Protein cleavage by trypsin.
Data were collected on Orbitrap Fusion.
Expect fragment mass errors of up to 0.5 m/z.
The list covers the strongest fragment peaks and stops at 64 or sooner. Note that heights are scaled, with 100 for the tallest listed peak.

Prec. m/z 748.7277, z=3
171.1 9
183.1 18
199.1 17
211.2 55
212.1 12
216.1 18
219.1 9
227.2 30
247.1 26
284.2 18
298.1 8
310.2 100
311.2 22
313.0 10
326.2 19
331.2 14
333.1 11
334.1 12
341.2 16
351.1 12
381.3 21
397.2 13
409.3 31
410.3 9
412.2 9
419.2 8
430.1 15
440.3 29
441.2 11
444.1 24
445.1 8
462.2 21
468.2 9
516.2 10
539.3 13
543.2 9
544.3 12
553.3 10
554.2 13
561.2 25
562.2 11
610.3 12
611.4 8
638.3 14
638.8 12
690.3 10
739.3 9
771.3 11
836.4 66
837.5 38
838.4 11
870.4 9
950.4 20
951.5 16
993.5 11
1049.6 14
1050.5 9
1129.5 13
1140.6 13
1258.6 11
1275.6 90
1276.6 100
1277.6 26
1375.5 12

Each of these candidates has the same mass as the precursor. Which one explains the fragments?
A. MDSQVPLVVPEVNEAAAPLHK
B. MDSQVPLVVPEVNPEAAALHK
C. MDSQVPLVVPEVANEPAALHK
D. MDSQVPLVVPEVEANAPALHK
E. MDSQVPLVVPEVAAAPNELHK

Option B, MDSQVPLVVPEVNPEAAALHK. How many b and y ions match? 14 for A, 18 for B, 16 for C, 14 for D and 14 for E.

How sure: very strong
Ion assignments: 199.1 y(3)^2 | 219.1 a(2) | 247.1 b(2) | 284.2 y(2) | 334.1 b(3) | 397.2 y(3) | 444.1 b(4)-H2O | 462.2 b(4) | 468.2 y(4) | 539.3 y(5) | 543.2 b(5)-H2O | 561.2 b(5) | 562.2 b(5) M+1 | 610.3 y(6) | 638.3 y(12)^2 | 739.3 y(7) | 771.3 b(7) | 836.4 y(8) | 837.5 y(8) M+1 | 870.4 b(8) | 950.4 y(9) | 1049.6 y(10) | 1050.5 y(10) M+1 | 1258.6 y(12)-NH3 | 1275.6 y(12) | 1276.6 b(12)-H2O | 1277.6 b(12)-H2O M+1